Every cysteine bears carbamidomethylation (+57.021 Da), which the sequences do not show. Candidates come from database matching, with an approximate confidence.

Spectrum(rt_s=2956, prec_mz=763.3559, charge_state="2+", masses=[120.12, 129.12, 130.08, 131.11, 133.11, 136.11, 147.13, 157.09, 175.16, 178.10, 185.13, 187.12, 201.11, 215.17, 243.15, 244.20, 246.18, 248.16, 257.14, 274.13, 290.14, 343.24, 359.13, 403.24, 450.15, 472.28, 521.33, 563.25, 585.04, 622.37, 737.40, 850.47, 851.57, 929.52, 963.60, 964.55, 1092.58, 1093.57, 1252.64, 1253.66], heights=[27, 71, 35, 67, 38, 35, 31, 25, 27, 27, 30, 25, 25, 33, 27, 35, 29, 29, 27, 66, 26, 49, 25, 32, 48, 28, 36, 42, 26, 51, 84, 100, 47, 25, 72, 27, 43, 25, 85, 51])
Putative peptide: ICCELLDTCLTK
Match confidence: 0.99
Elemental formula: C62H108N16O22S3 | Mass error: -0.9 ppm | Intensity explained: 59% | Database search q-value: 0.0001 | Organism: Exaiptasia diaphana
Matched peaks:
| m/z | ion |
|---|---|
| 129.12 | y1-18 |
| 147.13 | y1 |
| 246.18 | a2 |
| 248.16 | y2 |
| 257.14 | b2-17 |
| 274.13 | b2 |
| 343.24 | y3-18 |
| 521.33 | y4 |
| 563.25 | b4 |
| 622.37 | y5 |
| 737.40 | y6 |
| 850.47 | y7 |
| 851.57 | y7 isotope |
| 963.60 | y8 |
| 964.55 | y8 isotope |
| 1092.58 | y9 |
| 1093.57 | y9 isotope |
| 1252.64 | y10 |
| 1253.66 | y10 isotope |

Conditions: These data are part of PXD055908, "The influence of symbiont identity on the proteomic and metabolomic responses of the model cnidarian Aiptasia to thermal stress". Organism(s): Exaiptasia diaphana. Recorded for this sample: material: host tissue fraction (symbionts removed). Proteolytic enzyme: trypsin. Fragment spectra were generated by HCD and measured on Orbitrap Fusion Lumos. Low-resolution MS/MS; allow 0.5 m/z on fragment masses.